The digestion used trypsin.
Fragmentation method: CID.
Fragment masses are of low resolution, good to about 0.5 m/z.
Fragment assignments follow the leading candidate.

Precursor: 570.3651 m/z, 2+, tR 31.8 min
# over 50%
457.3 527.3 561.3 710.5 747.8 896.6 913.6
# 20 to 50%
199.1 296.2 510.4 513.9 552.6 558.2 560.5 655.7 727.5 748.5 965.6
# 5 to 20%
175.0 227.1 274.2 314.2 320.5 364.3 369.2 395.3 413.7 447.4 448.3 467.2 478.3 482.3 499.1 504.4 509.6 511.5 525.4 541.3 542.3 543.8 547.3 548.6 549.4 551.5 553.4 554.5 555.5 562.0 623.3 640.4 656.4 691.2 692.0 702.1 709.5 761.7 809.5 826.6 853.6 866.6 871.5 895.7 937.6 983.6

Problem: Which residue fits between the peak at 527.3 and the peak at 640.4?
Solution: The gap comes to 113.1. The residue that fits is leucine or isoleucine (L/I), residue mass 113.1.

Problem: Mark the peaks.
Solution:
175.0 → y1 +R
274.2 → y2 +V
527.3 → y4 +PR
640.4 → y5 +L
727.5 → y6 +S
364.3 → y6(2+)
826.6 → y7 +V
913.6 → y8 +S
457.3 → y8(2+)
513.9 → y9(2+) +I
227.1 → b2 +LI
314.2 → b3 +S
710.5 → b7
866.6 → b8 +R
965.6 → b9 +V
510.4 → y4-NH3
709.5 → y6-H2O
809.5 → y7-NH3
896.6 → y8-NH3
448.3 → y8-H2O(2+)
296.2 → b3-H2O
395.3 → b4-H2O
482.3 → b5-H2O
199.1 → a2
937.6 → a9
561.3 → p-H2O(2+)
511.5 → y4-NH3+i

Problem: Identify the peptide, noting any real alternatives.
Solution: LISVSLPRVR
Certainty: secure

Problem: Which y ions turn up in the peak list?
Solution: y1, y2, y4, y5, y6, y7, y8 and y9.